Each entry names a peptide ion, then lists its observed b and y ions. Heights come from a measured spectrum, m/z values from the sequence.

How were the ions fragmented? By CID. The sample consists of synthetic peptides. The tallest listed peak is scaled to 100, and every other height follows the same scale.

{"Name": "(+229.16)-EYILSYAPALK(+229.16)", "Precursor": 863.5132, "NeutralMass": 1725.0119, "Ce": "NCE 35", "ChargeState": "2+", "moz": [359.213, 376.276, 489.360, 522.276, 560.397, 635.360, 657.450, 728.487, 748.444, 835.476, 891.550, 978.582, 998.540, 1069.577, 1091.666, 1204.750, 1237.667, 1350.751, 1367.814], "relInt": [14, 18, 12, 33, 3, 45, 100, 46, 44, 32, 22, 44, 19, 63, 38, 12, 5, 7, 10], "label": ["b1", "y1", "y2", "b2", "y3", "b3", "y4", "y5", "b4", "b5", "y6", "y7", "b6", "b7", "y8", "y9", "b9", "b10", "y10"]}

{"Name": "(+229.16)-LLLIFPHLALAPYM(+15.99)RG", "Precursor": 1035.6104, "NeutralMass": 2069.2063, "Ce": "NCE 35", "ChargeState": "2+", "moz": [343.254, 456.338, 504.271, 542.239, 569.422, 572.800, 588.889, 621.327, 624.408, 639.292, 680.950, 682.506, 710.329, 716.468, 764.994, 807.945, 823.413, 829.575, 846.526, 864.487, 894.450, 920.044, 926.628, 998.094, 1007.534, 1063.687, 1144.593, 1176.771, 1241.646, 1247.808, 1360.892, 1388.714, 1431.929, 1501.798, 1614.882, 1727.967], "relInt": [16, 32, 1, 2, 65, 1, 2, 2, 2, 17, 7, 96, 11, 3, 3, 4, 7, 100, 2, 6, 17, 4, 5, 21, 16, 9, 6, 16, 68, 10, 18, 42, 27, 20, 11, 7], "label": ["b1", "b2", "y9^2+", "y4", "b3", "y10^2+", "b8^2+", "y11^2+", "b9^2+", "y5", "b10^2+", "b4", "y6", "b11^2+", "b12^2+", "y14^2+", "y7", "b5", "b13^2+", "y15^2+", "y8", "b14^2+", "b6", "b15^2+", "y9", "b7", "y10", "b8", "y11", "b9", "b10", "y12", "b11", "y13", "y14", "y15"]}

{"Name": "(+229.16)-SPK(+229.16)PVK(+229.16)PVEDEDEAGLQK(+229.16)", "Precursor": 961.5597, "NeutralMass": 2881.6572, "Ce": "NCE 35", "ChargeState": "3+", "moz": [317.202, 376.276, 386.260, 484.321, 504.334, 617.418, 662.950, 674.440, 711.476, 731.367, 745.477, 761.010, 771.513, 779.894, 825.531, 868.566, 874.520, 883.045, 947.566, 967.634, 989.547, 1005.080, 1008.057, 1056.583, 1069.601, 1105.120, 1118.589, 1133.630, 1190.172, 1233.616, 1235.212, 1254.202, 1283.738, 1324.892, 1461.727, 1558.780, 1765.083], "relInt": [6, 17, 8, 6, 17, 8, 54, 19, 4, 2, 25, 13, 23, 2, 29, 2, 71, 79, 12, 6, 13, 100, 12, 40, 23, 17, 46, 17, 10, 19, 12, 21, 56, 8, 2, 29, 10], "label": ["b1", "y1", "b3^2+", "b5^2+", "y2", "y3", "b6^2+", "y4", "b7^2+", "y11^2+", "y5", "b8^2+", "b3", "y12^2+", "b9^2+", "b4", "y6", "b10^2+", "b11^2+", "b5", "y7", "b12^2+", "y14^2+", "y15^2+", "b13^2+", "b14^2+", "y8", "b15^2+", "b16^2+", "y9", "y16^2+", "b17^2+", "y17^2+", "b6", "y11", "y12", "b10"]}

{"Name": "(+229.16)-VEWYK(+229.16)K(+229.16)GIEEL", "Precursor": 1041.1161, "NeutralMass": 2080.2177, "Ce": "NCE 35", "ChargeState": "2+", "moz": [329.239, 458.281, 459.279, 582.845, 637.908, 644.361, 719.440, 761.473, 789.984, 807.424, 812.479, 846.526, 877.000, 911.048, 917.551, 975.569, 1164.682, 1274.808, 1437.872, 1521.940, 1578.961, 1623.951, 1752.994], "relInt": [5, 19, 3, 2, 3, 12, 3, 50, 56, 11, 36, 71, 24, 100, 22, 93, 16, 20, 16, 1, 1, 18, 14], "label": ["b1", "b2", "y6^2+", "b5^2+", "y7^2+", "b3", "y8^2+", "b6^2+", "b7^2+", "b4", "y9^2+", "b8^2+", "y10^2+", "b9^2+", "y6", "b10^2+", "b5", "y7", "y8", "b6", "b7", "y9", "y10"]}

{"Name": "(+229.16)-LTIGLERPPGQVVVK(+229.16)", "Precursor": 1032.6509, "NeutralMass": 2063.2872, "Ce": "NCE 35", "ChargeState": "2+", "moz": [343.254, 376.276, 444.302, 475.344, 506.821, 526.837, 555.348, 557.386, 574.413, 604.887, 614.407, 632.385, 669.409, 673.481, 696.414, 725.951, 727.492, 745.948, 754.462, 795.482, 801.540, 811.004, 845.017, 856.534, 858.561, 861.527, 955.614, 1012.635, 1052.667, 1109.688, 1206.741, 1208.768, 1263.762, 1337.810, 1391.821, 1450.894, 1490.889, 1507.916, 1589.958, 1621.000, 1689.026, 1722.047], "relInt": [10, 78, 16, 44, 1, 6, 2, 14, 21, 46, 22, 2, 4, 12, 6, 5, 24, 23, 7, 51, 7, 9, 72, 41, 19, 23, 34, 77, 100, 3, 1, 24, 2, 17, 9, 10, 26, 49, 37, 13, 66, 26], "label": ["b1", "y1", "b2", "y2", "b7^2+", "y8^2+", "b8^2+", "b3", "y3", "y9^2+", "b4", "b10^2+", "y10^2+", "y4", "b11^2+", "y11^2+", "b5", "b12^2+", "y12^2+", "b13^2+", "y5", "y13^2+", "b14^2+", "b6", "y6", "y14^2+", "y7", "b7", "y8", "b8", "b9", "y9", "b10", "y10", "b11", "y11", "b12", "y12", "b13", "y13", "b14", "y14"]}

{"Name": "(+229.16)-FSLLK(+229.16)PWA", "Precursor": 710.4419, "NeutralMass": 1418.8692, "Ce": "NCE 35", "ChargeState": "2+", "moz": [276.134, 373.187, 377.239, 464.271, 524.352, 572.878, 577.355, 665.918, 690.439, 730.445, 843.529, 956.613, 1043.645, 1047.697], "relInt": [1, 7, 9, 7, 100, 4, 12, 35, 15, 14, 9, 5, 14, 18], "label": ["y2", "y3", "b1", "b2", "b5^2+", "b6^2+", "b3", "b7^2+", "b4", "y4", "y5", "y6", "y7", "b5"]}

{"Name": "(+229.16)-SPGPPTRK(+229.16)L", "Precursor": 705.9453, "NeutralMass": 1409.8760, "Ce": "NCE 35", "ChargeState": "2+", "moz": [317.202, 414.255, 461.769, 471.276, 489.360, 499.321, 547.848, 640.398, 645.461, 766.430, 843.561, 922.531, 940.614, 997.636, 1094.688], "relInt": [42, 2, 2, 17, 9, 3, 100, 27, 2, 2, 3, 6, 14, 5, 78], "label": ["b1", "b2", "b7^2+", "b3", "y2", "y7^2+", "y8^2+", "b8^2+", "y3", "b6", "y5", "b7", "y6", "y7", "y8"]}

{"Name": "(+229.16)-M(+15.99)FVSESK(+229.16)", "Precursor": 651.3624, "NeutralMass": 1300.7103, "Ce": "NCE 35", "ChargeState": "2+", "moz": [376.276, 463.308, 623.342, 679.382, 925.519], "relInt": [50, 100, 100, 50, 100], "label": ["y1", "y2", "b3", "y4", "y6"]}

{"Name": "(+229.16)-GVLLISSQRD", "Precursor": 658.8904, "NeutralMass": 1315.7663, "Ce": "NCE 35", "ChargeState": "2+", "moz": [287.192, 290.146, 386.260, 418.204, 499.344, 505.237, 515.798, 592.269, 612.428, 705.353, 725.512, 812.544, 818.437, 899.576, 931.521, 1027.635, 1030.589], "relInt": [11, 3, 28, 3, 32, 8, 1, 100, 67, 19, 46, 16, 20, 5, 23, 5, 5], "label": ["b1", "y2", "b2", "y3", "b3", "y4", "y9^2+", "y5", "b4", "y6", "b5", "b6", "y7", "b7", "y8", "b8", "y9"]}

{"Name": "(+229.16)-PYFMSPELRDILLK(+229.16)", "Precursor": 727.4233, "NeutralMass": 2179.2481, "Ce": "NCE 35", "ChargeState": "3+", "moz": [376.276, 489.360, 490.286, 493.832, 550.374, 602.444, 614.895, 637.355, 663.421, 675.858, 706.937, 715.528, 733.371, 768.395, 772.458, 789.913, 830.555, 845.992, 846.455, 855.427, 902.997, 927.523, 952.480, 986.656, 1081.523, 1099.740, 1194.607], "relInt": [26, 19, 9, 3, 100, 19, 5, 39, 12, 9, 20, 21, 9, 10, 9, 5, 13, 9, 15, 17, 6, 9, 1, 1, 33, 1, 2], "label": ["y1", "y2", "b2", "y6^2+", "y7^2+", "y3", "y8^2+", "b3", "y9^2+", "b9^2+", "y10^2+", "y4", "b10^2+", "b4", "y11^2+", "b11^2+", "y5", "y12^2+", "b12^2+", "b5", "b13^2+", "y13^2+", "b6", "y6", "b7", "y7", "b8"]}

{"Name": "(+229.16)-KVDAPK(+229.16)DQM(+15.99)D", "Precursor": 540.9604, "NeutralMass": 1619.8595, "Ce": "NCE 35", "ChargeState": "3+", "moz": [281.080, 322.202, 370.729, 409.139, 441.215, 457.334, 489.742, 524.166, 525.260, 549.358, 572.361, 582.774, 606.871, 632.308, 643.398, 670.901, 744.418, 881.424, 978.476], "relInt": [9, 2, 1, 5, 1, 7, 100, 21, 39, 23, 14, 8, 17, 2, 41, 41, 2, 1, 2], "label": ["y2", "b4^2+", "b5^2+", "y3", "y5^2+", "b2", "y6^2+", "y4", "y7^2+", "b6^2+", "b3", "y8^2+", "b7^2+", "y9^2+", "b4", "b8^2+", "b9^2+", "y5", "y6"]}

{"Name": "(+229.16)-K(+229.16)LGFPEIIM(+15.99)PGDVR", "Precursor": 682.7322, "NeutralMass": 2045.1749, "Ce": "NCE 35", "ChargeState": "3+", "moz": [274.187, 294.218, 350.760, 379.270, 452.805, 501.331, 543.289, 565.852, 571.797, 587.428, 622.394, 690.324, 700.512, 752.454, 757.534, 803.408, 829.491, 887.005, 904.602, 916.492, 936.539, 1045.535, 1130.697, 1142.587, 1243.781, 1356.865], "relInt": [57, 2, 3, 10, 32, 2, 9, 25, 5, 2, 37, 2, 1, 43, 3, 5, 2, 100, 15, 3, 3, 1, 2, 7, 4, 4], "label": ["y2", "b1^2+", "b2^2+", "b3^2+", "b4^2+", "b5^2+", "y5", "b6^2+", "y10^2+", "b1", "b7^2+", "y6", "b2", "b9^2+", "b3", "y7", "b11^2+", "b12^2+", "b4", "y8", "b13^2+", "y9", "b6", "y10", "b7", "b8"]}

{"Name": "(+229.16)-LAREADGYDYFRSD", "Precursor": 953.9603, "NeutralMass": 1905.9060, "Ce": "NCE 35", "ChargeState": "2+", "moz": [343.254, 414.291, 524.246, 553.296, 570.393, 610.809, 669.268, 687.310, 692.341, 699.435, 765.875, 770.472, 802.337, 843.925, 885.499, 887.442, 1022.421, 1105.584, 1137.448, 1208.485, 1220.611, 1337.528, 1383.674, 1530.743], "relInt": [1, 1, 1, 1, 2, 4, 3, 47, 1, 3, 2, 2, 4, 9, 100, 13, 81, 2, 1, 3, 45, 2, 1, 1], "label": ["b1", "b2", "y4", "b8^2+", "b3", "b9^2+", "y11^2+", "y5", "b10^2+", "b4", "b11^2+", "b5", "y6", "b12^2+", "b6", "b13^2+", "y8", "b8", "y9", "y10", "b9", "y11", "b10", "b11"]}

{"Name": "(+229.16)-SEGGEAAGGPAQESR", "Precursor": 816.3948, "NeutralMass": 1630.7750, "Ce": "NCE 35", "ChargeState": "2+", "moz": [262.151, 317.202, 372.685, 391.194, 401.196, 446.245, 503.266, 519.252, 560.288, 565.265, 590.289, 687.342, 689.330, 744.363, 760.367, 801.385, 831.405, 872.422, 888.426, 943.459, 945.448, 1042.500, 1072.502, 1113.537, 1129.523, 1186.545, 1241.596, 1315.587, 1370.639, 1457.671], "relInt": [28, 16, 2, 8, 1, 49, 17, 5, 26, 2, 7, 35, 99, 39, 65, 87, 68, 39, 45, 88, 68, 5, 16, 26, 15, 100, 25, 19, 65, 21], "label": ["y2", "b1", "y7^2+", "y3", "y8^2+", "b2", "b3", "y4", "b4", "y12^2+", "y5", "y6", "b5", "y7", "b6", "y8", "b7", "y9", "b8", "y10", "b9", "b10", "y11", "b11", "y12", "y13", "b12", "y14", "b13", "b14"]}